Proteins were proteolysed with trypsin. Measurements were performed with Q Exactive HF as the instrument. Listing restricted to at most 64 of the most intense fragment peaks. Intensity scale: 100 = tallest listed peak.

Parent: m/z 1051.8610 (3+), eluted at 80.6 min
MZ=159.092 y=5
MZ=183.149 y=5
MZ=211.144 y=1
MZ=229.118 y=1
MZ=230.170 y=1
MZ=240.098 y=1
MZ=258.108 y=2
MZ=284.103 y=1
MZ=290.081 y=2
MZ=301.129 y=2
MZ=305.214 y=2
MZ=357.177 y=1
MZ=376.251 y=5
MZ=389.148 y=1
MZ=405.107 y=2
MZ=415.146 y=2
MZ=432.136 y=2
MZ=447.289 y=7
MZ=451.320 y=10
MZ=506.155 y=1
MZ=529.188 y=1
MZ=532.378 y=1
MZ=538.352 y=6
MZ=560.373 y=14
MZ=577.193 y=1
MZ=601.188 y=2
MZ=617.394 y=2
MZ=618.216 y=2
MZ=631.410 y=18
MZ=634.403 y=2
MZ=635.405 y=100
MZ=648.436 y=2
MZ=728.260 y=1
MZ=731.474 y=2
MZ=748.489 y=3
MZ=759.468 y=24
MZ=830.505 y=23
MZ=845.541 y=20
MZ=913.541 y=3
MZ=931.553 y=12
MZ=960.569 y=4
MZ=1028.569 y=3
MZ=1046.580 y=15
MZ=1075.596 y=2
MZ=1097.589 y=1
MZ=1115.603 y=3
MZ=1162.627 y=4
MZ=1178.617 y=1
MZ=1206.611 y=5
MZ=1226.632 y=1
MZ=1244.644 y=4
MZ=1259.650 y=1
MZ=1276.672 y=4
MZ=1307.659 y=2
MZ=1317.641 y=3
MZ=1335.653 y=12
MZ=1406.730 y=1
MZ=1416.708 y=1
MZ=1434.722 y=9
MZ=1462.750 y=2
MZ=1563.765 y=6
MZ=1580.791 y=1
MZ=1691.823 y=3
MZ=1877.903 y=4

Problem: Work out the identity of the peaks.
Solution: y1 +K[+304.2071] = 451.320, y2 +S = 538.352, y3 +P = 635.405, y4 +I = 748.489, y5 +P = 845.541, y6 +D = 960.569, y7 +D = 1075.596, y8 +S = 1162.627, y9 +N = 1276.672, y10 +W = 1462.750, b1 +[+304.2071]-A = 376.251, b2 +A = 447.289, b3 +L = 560.373, b4 +A = 631.410, b5 +Q = 759.468, b6 +A = 830.505, b7 +T = 931.553, b8 +D = 1046.580, b9 +C[+57.0215] = 1206.611, b10 +E = 1335.653, b11 +V = 1434.722, b12 +E = 1563.765, b13 +Q = 1691.823, b14 +W = 1877.903, y3-H2O = 617.394, y9-NH3 = 1259.650, b7-H2O = 913.541, b8-H2O = 1028.569, b10-H2O = 1317.641, b11-H2O = 1416.708, a3 = 532.378, a5 = 731.474, a9 = 1178.617, a10 = 1307.659, a11 = 1406.730, internal PI-CO = 183.149, internal PI = 211.144, internal EV = 229.118, internal EQ-H2O = 240.098, internal EQ = 258.108, internal C[+57.0215]E = 290.081, internal WN = 301.129, internal VEQ = 357.177, internal C[+57.0215]EV = 389.148, internal DC[+57.0215]E = 405.107, internal SDDP = 415.146, internal NSDD = 432.136, internal TDC[+57.0215]E = 506.155, imm(W) = 159.092, cleaved tag = 305.214

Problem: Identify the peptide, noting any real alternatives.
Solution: [+304.2071]-AALAQATDC[+57.0215]EVEQWNSDDPIPSK[+304.2071]
How sure: very strong
Alternative assignments: none

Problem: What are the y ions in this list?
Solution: y1, y2, y3, y4, y5, y6, y7, y8, y9 and y10.

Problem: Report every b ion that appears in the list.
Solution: b1, b2, b3, b4, b5, b6, b7, b8, b9, b10, b11, b12, b13 and b14.